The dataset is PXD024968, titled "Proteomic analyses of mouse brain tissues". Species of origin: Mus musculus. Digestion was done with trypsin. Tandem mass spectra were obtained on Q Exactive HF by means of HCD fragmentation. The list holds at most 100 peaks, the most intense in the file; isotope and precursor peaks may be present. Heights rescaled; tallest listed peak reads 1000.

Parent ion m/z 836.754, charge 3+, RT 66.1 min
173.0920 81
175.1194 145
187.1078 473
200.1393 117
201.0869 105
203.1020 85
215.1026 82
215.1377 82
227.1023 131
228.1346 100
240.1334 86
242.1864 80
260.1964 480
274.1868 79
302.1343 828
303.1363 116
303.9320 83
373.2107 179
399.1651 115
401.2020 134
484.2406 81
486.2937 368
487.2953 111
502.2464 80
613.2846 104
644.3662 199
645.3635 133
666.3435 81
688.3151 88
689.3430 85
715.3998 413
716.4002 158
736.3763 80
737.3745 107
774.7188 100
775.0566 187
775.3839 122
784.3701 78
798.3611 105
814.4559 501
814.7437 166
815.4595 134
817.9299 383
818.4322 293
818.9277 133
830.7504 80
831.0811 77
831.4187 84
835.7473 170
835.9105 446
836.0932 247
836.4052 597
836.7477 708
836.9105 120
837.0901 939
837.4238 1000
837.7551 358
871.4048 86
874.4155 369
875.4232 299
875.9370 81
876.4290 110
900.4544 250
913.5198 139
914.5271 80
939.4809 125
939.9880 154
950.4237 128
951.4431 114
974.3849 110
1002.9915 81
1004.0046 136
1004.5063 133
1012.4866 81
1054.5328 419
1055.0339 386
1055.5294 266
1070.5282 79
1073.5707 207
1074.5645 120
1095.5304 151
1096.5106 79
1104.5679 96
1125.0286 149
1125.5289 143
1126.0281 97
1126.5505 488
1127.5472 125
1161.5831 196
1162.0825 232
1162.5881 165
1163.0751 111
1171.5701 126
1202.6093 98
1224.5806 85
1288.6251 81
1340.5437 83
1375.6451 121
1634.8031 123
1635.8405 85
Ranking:
1) SVDVTEKDPVTLEC[+57.0215]VVAGTPELK plus a sodium ion in place of a proton (+21.982 Da), site not determined - 90%
Source protein: Titin (Ttn, A2ASS6)
Species: Mus musculus
Neutral mass: 2507.240 Da
Peaks accounted for: [(260.20, "y_2"), (486.29, "y_4"), (644.37, "y_6"), (715.40, "y_7"), (814.46, "y_8"), (913.52, "y_9"), (1073.57, "y_10"), (1224.58, "y_11"), (817.93, "y_15 2+"), (939.48, "y_17 2+"), (1004.00, "y_18 2+"), (1054.53, "y_19 2+"), (736.38, "y_20 3+"), (1161.58, "y_21 2+"), (774.72, "y_21 3+"), (187.11, "b_2"), (302.13, "b_3"), (401.20, "b_4"), (502.25, "b_5"), (874.42, "b_8"), (1070.53, "b_10"), (1171.57, "b_11"), (798.36, "b_14 2+"), (1125.03, "b_21 2+"), (242.19, "y_2-H2O"), (1095.53, "y_20-NH3 2+"), (1202.61, "y_22-NH3 2+"), (484.24, "b_5-H2O"), (613.28, "b_6-H2O"), (1002.99, "b_19-H2O 2+"), (830.75, "precursor-H2O 3+"), (836.75, "precursor 3+"), (215.10, "VD internal"), (215.14, "TL internal"), (227.10, "PE internal"), (228.13, "VAG internal"), (303.14, "b_3 M+1"), (487.30, "y_4 M+1"), (645.36, "y_6 M+1"), (716.40, "y_7 M+1"), (775.06, "y_21 3+ M+1"), (815.46, "y_8 M+1"), (818.43, "y_15 2+ M+1"), (818.93, "y_15 2+ M+2"), (831.08, "precursor-H2O 3+ M+1"), (831.42, "precursor-H2O 3+ M+2"), (875.42, "b_8 M+1"), (876.43, "b_8 M+2"), (914.53, "y_9 M+1"), (939.99, "y_17 2+ M+1"), (1004.51, "y_18 2+ M+1"), (1055.03, "y_19 2+ M+1"), (1055.53, "y_19 2+ M+2"), (1074.56, "y_10 M+1"), (1125.53, "b_21 2+ M+1"), (1126.03, "b_21 2+ M+2"), (1162.08, "y_21 2+ M+1"), (1162.59, "y_21 2+ M+2")]